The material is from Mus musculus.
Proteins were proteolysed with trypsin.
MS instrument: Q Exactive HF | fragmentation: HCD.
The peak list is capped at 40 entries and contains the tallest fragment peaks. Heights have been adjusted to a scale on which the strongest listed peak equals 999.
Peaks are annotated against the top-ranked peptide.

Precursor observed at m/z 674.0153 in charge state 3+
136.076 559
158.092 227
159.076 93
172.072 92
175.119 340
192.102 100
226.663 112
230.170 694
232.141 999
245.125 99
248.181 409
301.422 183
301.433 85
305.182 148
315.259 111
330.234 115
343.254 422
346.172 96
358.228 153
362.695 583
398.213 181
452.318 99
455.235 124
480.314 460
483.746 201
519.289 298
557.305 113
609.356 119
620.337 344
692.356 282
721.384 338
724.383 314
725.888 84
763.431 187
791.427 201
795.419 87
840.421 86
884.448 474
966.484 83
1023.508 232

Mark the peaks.
136.076: imm Y
158.092: y_1-NH3
159.076: int(TG)
172.072: int(NG)
175.119: y_1
230.170: cleaved tag
245.125: y_2-NH3
305.182: b_3 2+
315.259: a_1
343.254: b_1
346.172: y_3-NH3
362.695: b_4 2+
398.213: b_5 2+
452.318: a_2
455.235: b_6 2+
480.314: b_2
483.746: b_7 2+
519.289: y_5
609.356: b_3
620.337: y_6
721.384: y_7
724.383: b_4
795.419: b_5
884.448: y_8
966.484: b_7
1023.508: b_8

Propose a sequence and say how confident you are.
[TMT6plex]-IHEDANGGIYTTGVTSR - firm, 99%

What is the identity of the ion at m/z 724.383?
m/z 724.383: b_4, the first 4 residues (IHED), charge 1+.

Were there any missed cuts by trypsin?
None.

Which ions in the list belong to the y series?
y1, y5, y6, y7 and y8.